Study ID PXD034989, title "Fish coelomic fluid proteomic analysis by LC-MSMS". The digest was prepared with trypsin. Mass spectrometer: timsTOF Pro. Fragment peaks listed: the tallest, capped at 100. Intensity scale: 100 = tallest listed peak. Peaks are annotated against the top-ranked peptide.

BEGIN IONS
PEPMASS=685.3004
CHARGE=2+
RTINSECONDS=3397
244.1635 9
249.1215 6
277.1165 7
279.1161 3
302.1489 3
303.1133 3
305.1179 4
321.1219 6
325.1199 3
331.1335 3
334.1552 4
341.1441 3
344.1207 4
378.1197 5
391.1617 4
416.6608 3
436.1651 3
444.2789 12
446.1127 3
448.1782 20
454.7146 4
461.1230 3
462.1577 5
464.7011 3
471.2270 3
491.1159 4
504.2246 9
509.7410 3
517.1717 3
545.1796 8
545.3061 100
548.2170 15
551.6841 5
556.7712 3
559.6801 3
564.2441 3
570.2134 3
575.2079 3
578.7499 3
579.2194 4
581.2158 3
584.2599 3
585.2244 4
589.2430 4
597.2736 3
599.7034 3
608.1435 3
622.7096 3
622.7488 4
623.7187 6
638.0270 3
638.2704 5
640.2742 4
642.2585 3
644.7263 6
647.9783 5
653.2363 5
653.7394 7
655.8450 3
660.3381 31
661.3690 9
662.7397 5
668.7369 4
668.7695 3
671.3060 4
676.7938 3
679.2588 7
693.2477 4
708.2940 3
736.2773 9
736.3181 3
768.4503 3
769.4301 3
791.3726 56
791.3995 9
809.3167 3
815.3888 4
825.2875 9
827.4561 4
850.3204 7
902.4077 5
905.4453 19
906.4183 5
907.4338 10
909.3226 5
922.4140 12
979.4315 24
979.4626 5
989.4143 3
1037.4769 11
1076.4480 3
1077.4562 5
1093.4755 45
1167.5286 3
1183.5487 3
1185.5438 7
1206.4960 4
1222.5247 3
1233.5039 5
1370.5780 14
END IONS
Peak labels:
244.1635 → y2
545.3061 → y5
660.3381 → y6
791.3726 → y7
922.4140 → y8
979.4315 → y9
1093.4755 → y10
1222.5247 → y11
277.1165 → b2
391.1617 → b3
448.1782 → b4
579.2194 → b5
825.2875 → b7
1076.4480 → y10-NH3
249.1215 → a2
676.7938 → p-NH3 2+
302.1489 → int(PGF)
303.1133 → int(NGM)
Assignment: FENGMMDPGFPK
Confidence in the match: confident
Other contenders: nothing close
Mods: none; Formula: C61H88N14O18S2; Precursor mass error: +1.5 ppm; Intensity explained: 46%; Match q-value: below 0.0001; Observed mass: 1368.586 Da; Stretches of unproven order: P8-F10, P11-K12